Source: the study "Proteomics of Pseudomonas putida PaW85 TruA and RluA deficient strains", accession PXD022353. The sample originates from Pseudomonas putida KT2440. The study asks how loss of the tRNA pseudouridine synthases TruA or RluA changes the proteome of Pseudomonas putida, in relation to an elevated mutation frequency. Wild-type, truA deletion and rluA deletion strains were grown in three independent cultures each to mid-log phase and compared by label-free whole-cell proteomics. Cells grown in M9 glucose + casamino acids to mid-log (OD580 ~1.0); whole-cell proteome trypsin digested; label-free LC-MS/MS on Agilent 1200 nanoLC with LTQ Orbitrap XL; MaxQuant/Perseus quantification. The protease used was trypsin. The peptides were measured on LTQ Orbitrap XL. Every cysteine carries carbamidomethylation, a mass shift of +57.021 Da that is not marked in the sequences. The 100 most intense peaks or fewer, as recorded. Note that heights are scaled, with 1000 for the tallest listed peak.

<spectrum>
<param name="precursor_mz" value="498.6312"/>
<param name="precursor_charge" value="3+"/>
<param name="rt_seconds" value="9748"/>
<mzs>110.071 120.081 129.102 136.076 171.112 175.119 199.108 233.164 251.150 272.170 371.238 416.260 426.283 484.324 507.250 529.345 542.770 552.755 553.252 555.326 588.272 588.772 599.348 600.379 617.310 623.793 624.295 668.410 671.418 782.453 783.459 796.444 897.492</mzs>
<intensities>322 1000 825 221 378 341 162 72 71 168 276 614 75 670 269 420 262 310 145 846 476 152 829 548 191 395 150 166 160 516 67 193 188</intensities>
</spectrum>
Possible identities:
1) RVAVELNLDIVPR [99%]
Modified residues: none; Chemical formula: C66H116N20O19; Calculated monoisotopic mass: 1492.8726 Da; Error: -0.5 ppm; Bond coverage: 9 of 12; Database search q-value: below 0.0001; Protein's organism: Pseudomonas putida
Annotated peaks:
175.12  y1
272.17  y2
371.24  y3
484.32  y4
599.35  y5
426.28  b4
555.33  b5
668.41  b6
782.45  b7
120.08  b2-17^2
171.11  internal-VA
783.46  b7+i